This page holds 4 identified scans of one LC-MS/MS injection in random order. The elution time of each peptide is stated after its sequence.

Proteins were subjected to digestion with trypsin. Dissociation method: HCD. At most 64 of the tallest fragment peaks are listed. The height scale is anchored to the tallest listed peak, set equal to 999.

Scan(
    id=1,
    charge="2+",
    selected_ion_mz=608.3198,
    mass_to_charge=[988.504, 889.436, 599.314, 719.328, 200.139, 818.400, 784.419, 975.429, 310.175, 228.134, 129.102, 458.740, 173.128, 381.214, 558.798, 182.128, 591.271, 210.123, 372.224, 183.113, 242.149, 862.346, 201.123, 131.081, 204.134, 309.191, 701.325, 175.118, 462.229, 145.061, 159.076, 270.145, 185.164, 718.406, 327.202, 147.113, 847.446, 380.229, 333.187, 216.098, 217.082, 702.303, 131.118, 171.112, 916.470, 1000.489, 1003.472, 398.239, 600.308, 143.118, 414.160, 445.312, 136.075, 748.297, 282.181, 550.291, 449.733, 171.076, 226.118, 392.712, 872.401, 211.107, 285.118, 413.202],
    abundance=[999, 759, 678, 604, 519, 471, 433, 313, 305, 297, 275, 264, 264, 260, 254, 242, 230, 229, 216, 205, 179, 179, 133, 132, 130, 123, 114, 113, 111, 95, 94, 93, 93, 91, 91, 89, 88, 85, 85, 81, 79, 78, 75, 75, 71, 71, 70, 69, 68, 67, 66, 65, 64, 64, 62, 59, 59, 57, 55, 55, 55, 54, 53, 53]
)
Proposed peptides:
- QVVAVQEEASR: very strong
Explained peaks: 175.118 y1; 333.187 y3; 462.229 y4; 591.271 y5; 719.328 y6; 818.400 y7; 889.436 y8; 988.504 y9; 228.134 b2; 327.202 b3; 398.239 b4; 701.325 y6-H2O; 702.303 y6-NH3; 210.123 b2-H2O; 211.107 b2-NH3; 309.191 b3-H2O; 310.175 b3-NH3; 380.229 b4-H2O; 381.214 b4-NH3; 200.139 a2; 599.314 p-H2O 2+; 131.081 AS-CO internal; 143.118 VA-CO internal; 159.076 AS internal; 171.112 VA internal
tR = 14.1 min

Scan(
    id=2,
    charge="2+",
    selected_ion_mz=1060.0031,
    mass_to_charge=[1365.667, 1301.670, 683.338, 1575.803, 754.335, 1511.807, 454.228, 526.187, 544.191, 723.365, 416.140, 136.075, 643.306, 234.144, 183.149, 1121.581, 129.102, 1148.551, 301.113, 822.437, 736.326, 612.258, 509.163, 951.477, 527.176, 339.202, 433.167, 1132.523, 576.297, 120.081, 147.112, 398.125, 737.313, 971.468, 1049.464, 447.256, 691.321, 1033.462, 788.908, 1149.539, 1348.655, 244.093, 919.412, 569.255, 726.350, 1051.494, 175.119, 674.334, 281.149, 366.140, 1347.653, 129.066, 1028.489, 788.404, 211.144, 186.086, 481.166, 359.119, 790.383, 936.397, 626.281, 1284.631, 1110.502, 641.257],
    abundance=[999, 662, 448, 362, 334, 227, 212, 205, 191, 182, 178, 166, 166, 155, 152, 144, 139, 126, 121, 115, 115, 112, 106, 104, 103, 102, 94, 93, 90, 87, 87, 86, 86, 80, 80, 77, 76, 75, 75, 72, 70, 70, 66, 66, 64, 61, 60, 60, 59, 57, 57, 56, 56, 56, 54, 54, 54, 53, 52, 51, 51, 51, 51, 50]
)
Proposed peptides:
- GADN[Deamidated]GQPIPM[Oxidation]GLEVFENVSK: strong
Explained peaks: 147.112 y1; 234.144 y2; 447.256 y4; 576.297 y5; 723.365 y6; 822.437 y7; 951.477 y8; 1121.581 y10; 1365.667 y12; 683.338 y12 2+; 1575.803 y14; 788.404 y14 2+; 129.066 b2; 244.093 b3; 359.119 b4; 416.140 b5; 641.257 b7; 754.335 b8; 129.102 y1-H2O; 1301.670 y12-CH4SO; 1347.653 y12-H2O; 674.334 y12-H2O 2+; 1511.807 y14-CH4SO; 398.125 b5-H2O; 526.187 b6-H2O; 527.176 b6-NH3; 736.326 b8-H2O; 737.313 b8-NH3; 1051.494 p-NH3 2+; 183.149 PI-CO internal; 186.086 GQ internal; 211.144 PI internal; 301.113 N[Deamidated]GQ internal; 339.202 QPI internal; 643.306 PM[Oxidation]GLEV internal; 120.081 imm F; 788.908 y14 2+ isotope; 1348.655 y12-H2O isotope
tR = 60.6 min

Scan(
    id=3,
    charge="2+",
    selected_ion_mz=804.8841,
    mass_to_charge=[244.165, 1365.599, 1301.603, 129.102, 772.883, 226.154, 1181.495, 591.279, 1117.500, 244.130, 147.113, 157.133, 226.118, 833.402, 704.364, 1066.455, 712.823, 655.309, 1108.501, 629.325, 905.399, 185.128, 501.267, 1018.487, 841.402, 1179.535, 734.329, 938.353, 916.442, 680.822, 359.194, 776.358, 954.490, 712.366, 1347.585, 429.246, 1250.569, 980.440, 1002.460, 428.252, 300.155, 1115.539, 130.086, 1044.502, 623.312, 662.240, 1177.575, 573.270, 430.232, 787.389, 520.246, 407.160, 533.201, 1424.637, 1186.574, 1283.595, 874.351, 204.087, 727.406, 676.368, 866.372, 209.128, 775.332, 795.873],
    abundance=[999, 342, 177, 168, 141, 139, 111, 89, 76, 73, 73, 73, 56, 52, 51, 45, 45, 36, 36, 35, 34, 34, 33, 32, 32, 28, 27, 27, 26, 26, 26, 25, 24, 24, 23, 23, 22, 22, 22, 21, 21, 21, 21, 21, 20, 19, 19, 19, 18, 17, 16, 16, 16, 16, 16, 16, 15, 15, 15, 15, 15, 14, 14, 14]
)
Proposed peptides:
- AIDKM[Dioxidation]IEM[Oxidation]GAAADPK: strong
Explained peaks: 147.113 y1; 244.165 y2; 359.194 y3; 430.232 y4; 501.267 y5; 629.325 y7; 776.358 y8; 905.399 y9; 1018.487 y10; 655.309 y12 2+; 1424.637 y13; 712.823 y13 2+; 185.128 b2; 300.155 b3; 428.252 b4; 591.279 b5; 704.364 b6; 833.402 b7; 980.440 b8; 1108.501 b10; 1179.535 b11; 1250.569 b12; 1365.599 b13; 129.102 y1-H2O; 130.086 y1-NH3; 226.154 y2-H2O; 712.366 y8-CH4SO; 841.402 y9-CH4SO; 954.490 y10-CH4SO; 623.312 y12-CH4SO 2+; 680.822 y13-CH4SO 2+; 573.270 b5-H2O; 916.442 b8-CH4SO; 1044.502 b10-CH4SO; 1115.539 b11-CH4SO; 1186.574 b12-CH4SO; 1301.603 b13-CH4SO; 1347.585 b13-H2O; 157.133 a2; 676.368 a6; 772.883 p-CH4SO 2+; 795.873 p-H2O 2+; 244.130 DK internal; 407.160 DKM[Dioxidation] internal; 520.246 IDKM[Dioxidation] internal
tR = 16.7 min

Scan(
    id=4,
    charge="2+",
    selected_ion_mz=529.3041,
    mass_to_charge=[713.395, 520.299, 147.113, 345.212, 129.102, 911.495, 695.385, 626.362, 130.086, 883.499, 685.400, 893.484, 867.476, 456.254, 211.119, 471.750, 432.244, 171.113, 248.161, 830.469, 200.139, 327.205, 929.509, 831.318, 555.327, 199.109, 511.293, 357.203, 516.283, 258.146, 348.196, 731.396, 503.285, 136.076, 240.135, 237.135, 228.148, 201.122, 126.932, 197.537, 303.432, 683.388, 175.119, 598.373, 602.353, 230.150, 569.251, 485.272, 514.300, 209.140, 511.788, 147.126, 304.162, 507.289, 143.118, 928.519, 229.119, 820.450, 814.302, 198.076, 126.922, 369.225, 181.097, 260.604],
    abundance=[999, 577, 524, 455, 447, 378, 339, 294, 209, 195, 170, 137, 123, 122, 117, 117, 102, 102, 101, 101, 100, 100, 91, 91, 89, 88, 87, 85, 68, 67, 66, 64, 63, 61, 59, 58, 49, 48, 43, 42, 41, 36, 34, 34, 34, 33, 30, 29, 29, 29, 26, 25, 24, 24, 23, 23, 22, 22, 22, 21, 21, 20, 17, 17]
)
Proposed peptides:
- ARVEVASPTK: very strong
Explained peaks: 147.113 y1; 248.161 y2; 345.212 y3; 432.244 y4; 503.285 y5; 602.353 y6; 731.396 y7; 830.469 y8; 228.148 b2; 456.254 b4; 555.327 b5; 626.362 b6; 713.395 b7; 357.203 b7 2+; 911.495 b9; 129.102 y1-H2O; 130.086 y1-NH3; 230.150 y2-H2O; 327.205 y3-H2O; 485.272 y5-H2O; 211.119 b2-NH3; 695.385 b7-H2O; 348.196 b7-H2O 2+; 893.484 b9-H2O; 598.373 a6; 685.400 a7; 883.499 a9; 520.299 p-H2O 2+; 143.118 VA-CO internal; 171.113 VA internal; 181.097 PT-H2O internal; 199.109 PT internal; 201.122 VE-CO internal; 229.119 VE internal; 240.135 VAS-H2O internal; 258.146 VAS internal
tR = 5.7 min